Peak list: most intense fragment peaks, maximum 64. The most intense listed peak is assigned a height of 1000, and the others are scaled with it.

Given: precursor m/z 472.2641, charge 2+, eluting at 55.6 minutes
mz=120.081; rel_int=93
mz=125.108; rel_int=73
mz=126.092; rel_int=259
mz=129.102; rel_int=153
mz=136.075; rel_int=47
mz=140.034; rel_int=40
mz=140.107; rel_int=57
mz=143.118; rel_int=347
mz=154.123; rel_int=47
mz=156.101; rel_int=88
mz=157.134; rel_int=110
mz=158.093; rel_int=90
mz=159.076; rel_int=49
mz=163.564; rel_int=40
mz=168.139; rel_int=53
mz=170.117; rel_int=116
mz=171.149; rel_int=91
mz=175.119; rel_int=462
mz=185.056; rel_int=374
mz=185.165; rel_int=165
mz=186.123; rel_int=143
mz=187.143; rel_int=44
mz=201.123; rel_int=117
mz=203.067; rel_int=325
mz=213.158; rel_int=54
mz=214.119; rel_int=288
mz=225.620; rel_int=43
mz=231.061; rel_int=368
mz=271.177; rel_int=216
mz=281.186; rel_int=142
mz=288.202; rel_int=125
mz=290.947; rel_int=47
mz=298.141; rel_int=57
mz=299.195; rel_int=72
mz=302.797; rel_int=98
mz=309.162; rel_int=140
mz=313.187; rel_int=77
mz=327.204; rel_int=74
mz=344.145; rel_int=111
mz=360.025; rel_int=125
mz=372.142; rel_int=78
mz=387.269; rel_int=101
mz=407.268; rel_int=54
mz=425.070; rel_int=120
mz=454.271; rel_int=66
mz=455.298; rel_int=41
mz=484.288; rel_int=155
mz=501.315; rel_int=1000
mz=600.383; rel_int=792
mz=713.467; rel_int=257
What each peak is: 158.093 (y1-17) | 175.119 (y1) | 185.165 (internal LV-28) | 186.123 (internal VN-28) | 203.067 (a2) | 213.158 (internal LV) | 214.119 (internal VN) | 231.061 (b2) | 271.177 (y2-17) | 288.202 (y2) | 313.187 (internal VNV) | 327.204 (internal LVN) | 344.145 (b3) | 387.269 (y3) | 484.288 (y4-17) | 501.315 (y4) | 600.383 (y5) | 713.467 (y6)
Leading candidate: DDLVNVLR
Confidence: secure
Modified residues: none
Precursor mass error: +0.2 ppm
Intensity explained: 59%
Backbone bonds with an ion: 6 of 7

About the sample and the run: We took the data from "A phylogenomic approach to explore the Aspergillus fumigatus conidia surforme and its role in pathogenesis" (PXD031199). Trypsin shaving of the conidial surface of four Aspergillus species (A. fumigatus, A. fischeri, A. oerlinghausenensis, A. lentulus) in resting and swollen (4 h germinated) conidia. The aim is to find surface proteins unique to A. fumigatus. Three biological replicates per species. The sample: material: conidial surface peptides (trypsin shaving); medium: potato dextrose agar. Digest: trypsin. What were the spectra measured on? Q Exactive HF.